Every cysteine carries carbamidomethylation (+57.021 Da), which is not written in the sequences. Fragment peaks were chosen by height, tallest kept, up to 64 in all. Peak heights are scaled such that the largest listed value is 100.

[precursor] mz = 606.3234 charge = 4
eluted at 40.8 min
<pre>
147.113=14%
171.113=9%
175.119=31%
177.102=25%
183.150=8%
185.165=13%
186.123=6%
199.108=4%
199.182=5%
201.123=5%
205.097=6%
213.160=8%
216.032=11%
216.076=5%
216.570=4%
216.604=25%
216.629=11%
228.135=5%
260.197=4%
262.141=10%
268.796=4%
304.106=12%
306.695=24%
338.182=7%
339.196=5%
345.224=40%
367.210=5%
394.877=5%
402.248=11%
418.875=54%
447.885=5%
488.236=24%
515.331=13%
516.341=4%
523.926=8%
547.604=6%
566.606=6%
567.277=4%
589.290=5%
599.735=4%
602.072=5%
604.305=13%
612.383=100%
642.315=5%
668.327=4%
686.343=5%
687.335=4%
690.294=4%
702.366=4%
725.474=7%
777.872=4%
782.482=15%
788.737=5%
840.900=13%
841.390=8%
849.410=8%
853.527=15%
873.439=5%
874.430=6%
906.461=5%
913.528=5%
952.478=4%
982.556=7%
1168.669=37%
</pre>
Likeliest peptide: RGWRPNSREDSVEAGLPLQVR - confident, 99%
Molecular formula: C103H168N36O32
Matched intensity: 52%
Backbone bonds with an ion: 9 of 20
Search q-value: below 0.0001
Taxon: Bos taurus
Residues whose order the peaks leave open: R1-D10, V12-E13, Q19-V20
Fragment ions:
175.119: y1
402.248: y3
515.331: y4
612.383: y5
306.695: y5^2+
725.474: y6
782.482: y7
853.527: y8
1168.669: y11
418.875: b10^3+
447.885: b11^3+
523.926: b13^3+
547.604: b14^3+
849.410: b15^2+
566.606: b15^3+
604.305: b16^3+
840.900: b15-NH3^2+
602.072: p-NH3^4+
171.113: internal GL
228.135: internal QV

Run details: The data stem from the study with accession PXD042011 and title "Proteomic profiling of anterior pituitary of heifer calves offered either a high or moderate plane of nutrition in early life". The sample material stems from Bos taurus. Recorded for this sample: material: anterior pituitary; time: 21 weeks of age. Enzyme used for proteolysis: trypsin. Fragmentation: HCD; instrument: Q Exactive HF.